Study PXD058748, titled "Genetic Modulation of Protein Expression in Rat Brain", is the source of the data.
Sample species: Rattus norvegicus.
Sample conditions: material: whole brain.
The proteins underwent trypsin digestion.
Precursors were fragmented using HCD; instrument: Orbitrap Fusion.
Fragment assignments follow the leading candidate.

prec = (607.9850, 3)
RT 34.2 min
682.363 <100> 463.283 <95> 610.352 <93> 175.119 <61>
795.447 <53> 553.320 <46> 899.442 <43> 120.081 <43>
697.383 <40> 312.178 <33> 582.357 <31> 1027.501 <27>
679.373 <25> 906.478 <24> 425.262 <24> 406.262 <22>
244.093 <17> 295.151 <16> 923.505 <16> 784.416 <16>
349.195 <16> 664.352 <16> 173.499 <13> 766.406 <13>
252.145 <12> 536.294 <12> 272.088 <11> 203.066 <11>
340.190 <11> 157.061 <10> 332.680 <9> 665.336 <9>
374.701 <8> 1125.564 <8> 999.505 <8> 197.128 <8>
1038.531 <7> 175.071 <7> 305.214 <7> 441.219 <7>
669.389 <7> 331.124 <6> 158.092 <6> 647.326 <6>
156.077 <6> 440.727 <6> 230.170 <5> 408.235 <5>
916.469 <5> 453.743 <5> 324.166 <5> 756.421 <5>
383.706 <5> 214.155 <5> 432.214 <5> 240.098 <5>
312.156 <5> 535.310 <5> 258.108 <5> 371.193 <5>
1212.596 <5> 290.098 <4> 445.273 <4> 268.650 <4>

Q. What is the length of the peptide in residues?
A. 13 residues long.

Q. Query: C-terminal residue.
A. Arginine, symbol R.

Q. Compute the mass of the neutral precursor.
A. Neutral mass: 1820.933 Da; formula: (m/z − 1.00728) × 3.

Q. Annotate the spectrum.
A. 682.363 y5 | 463.283 b2 | 610.352 b3 | 175.119 y1 | 795.447 y6 | 553.320 y4 | 899.442 b6 | 120.081 Imm-F | 697.383 b4 | 312.178 y2 | 582.357 a3 | 1027.501 b7 | 679.373 b4-H2O | 906.478 y7-NH3 | 425.262 y3 | 406.262 b1 | 244.093 DQ internal | 295.151 y2-NH3 | 923.505 y7 | 784.416 b5 | 664.352 y5-H2O | 766.406 b5-H2O | 536.294 y4-NH3 | 272.088 SSD-H2O internal | 203.066 SD internal | 157.061 SS-H2O internal | 332.680 y5-H2O^2 | 665.336 y5-NH3 | 1125.564 y9 | 999.505 a7 | 1038.531 y8 | 175.071 SS internal | 305.214 intact tag | 669.389 a4 | 331.124 SDQ internal | 158.092 y1-NH3 | 408.235 y3-NH3 | 453.743 y7-NH3^2 | 756.421 a5 | 240.098 EQ-H2O internal | 535.310 y4-H2O | 258.108 EQ internal | 371.193 QIE internal | 1212.596 y10 | 290.098 SSD internal | 445.273 b2-H2O | 268.650 y4-NH3^2

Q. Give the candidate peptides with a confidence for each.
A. (+304.21)-TGFSSDQIEQLHR
P(correct): 99%
Close rivals: none in contention

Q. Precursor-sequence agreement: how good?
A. The calculated value is m/z 607.9853, and the resulting error is -0.5 ppm.

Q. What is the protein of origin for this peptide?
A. Calcineurin B homologous protein 3 (Tesc, A0ABK0LE29), residues 18 to 30.

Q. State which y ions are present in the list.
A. y1, y2, y3, y4, y5, y6, y7, y8, y9 and y10.